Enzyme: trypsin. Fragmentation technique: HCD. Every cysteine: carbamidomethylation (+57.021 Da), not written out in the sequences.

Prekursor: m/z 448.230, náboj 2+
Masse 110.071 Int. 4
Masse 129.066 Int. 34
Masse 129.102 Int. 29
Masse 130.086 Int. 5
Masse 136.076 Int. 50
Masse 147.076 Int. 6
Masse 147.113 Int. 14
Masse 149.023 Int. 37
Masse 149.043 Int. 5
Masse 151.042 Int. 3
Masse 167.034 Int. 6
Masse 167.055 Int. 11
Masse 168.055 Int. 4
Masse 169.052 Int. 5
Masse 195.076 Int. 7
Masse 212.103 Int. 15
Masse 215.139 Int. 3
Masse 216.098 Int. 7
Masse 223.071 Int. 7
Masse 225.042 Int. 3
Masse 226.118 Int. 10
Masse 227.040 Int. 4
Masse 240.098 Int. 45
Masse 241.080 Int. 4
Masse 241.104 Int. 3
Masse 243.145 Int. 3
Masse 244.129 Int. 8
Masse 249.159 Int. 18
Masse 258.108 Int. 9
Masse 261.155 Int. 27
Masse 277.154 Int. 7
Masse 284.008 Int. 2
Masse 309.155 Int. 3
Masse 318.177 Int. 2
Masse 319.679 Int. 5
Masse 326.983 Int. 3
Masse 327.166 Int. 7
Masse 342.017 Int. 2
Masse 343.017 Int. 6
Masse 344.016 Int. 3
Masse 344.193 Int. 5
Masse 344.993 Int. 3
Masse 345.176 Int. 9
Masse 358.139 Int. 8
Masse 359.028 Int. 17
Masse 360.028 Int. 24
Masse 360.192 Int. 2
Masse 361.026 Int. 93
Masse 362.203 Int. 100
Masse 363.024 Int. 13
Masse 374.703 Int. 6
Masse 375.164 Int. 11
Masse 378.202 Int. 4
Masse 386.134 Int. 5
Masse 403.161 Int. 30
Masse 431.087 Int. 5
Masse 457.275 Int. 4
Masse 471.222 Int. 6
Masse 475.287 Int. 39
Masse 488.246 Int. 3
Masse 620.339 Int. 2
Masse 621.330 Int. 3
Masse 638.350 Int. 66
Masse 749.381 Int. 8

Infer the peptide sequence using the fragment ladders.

Neutral precursor mass: 894.445 Da, from m/z 448.230 at charge 2+.

Reading from the C-terminal end, the y series starts at water plus a proton (19.018):
y1 147.113: +128.095 = K
y2 261.155: +114.042 = N
y3 362.203: +101.048 = T
y4 475.287: +113.084 = L/I
y5 638.350: +163.063 = Y
What is left from the last y ion to MH+: 257.10 = possibly A + W, or C(+57.02) + P, or E + Q

Together the steps give {257.10}YLTNK, with each open stretch written as its mass. I and L are not distinguished.

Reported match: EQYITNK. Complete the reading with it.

The gap of 257.10 is EQ, calculated 257.101.
Its calculated mass is 894.445 Da, and the precursor gives 894.445.

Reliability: 99%
Peak assignments: 147.113 y1 +K, 261.155 y2 +N, 362.203 y3 +T, 475.287 y4 +I, 638.350 y5 +Y, 319.679 y5++, 258.108 b2 +EQ, 129.102 y1-H2O, 130.086 y1-NH3, 243.145 y2-H2O, 244.129 y2-NH3, 344.193 y3-H2O, 345.176 y3-NH3, 457.275 y4-H2O, 620.339 y5-H2O, 749.381 y6-NH3, 374.703 y6-H2O++, 240.098 b2-H2O, 241.080 b2-NH3, 403.161 b3-H2O, 215.139 internal-IT, 216.098 internal-TN, 249.159 internal-YI-CO, 277.154 internal-YI, 360.192 internal-YIT-H2O, 378.202 internal-YIT, 136.076 imm. Y, 241.104 b2-H2O isotope